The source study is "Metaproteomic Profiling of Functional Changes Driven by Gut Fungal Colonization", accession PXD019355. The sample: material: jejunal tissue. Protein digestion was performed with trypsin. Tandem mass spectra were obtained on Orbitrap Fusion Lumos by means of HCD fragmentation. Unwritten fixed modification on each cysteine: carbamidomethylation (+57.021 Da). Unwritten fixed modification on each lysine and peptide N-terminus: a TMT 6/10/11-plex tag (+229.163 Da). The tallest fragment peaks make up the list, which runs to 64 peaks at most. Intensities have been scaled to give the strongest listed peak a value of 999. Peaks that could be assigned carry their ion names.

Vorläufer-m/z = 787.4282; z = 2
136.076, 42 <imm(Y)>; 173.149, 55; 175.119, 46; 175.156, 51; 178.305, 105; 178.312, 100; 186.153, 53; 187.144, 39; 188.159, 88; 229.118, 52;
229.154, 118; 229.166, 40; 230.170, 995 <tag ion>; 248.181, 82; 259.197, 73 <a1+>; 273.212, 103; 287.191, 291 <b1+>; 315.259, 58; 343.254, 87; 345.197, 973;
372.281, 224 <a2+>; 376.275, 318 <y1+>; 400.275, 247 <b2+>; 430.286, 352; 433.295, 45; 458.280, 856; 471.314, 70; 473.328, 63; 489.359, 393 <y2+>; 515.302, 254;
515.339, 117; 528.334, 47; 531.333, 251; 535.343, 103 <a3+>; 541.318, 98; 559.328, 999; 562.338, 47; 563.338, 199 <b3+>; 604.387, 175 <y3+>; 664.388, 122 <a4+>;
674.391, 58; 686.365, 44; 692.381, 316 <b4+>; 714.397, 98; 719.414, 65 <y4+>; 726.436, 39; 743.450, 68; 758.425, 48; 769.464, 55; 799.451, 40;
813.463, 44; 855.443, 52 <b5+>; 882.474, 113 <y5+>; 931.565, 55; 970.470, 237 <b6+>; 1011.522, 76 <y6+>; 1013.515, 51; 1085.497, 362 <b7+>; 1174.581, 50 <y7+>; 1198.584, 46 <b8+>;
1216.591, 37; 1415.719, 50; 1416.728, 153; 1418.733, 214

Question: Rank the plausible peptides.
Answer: {"GLYEYDDLK": "very high, 99%"}

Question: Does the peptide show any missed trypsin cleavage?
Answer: Missed sites: 0.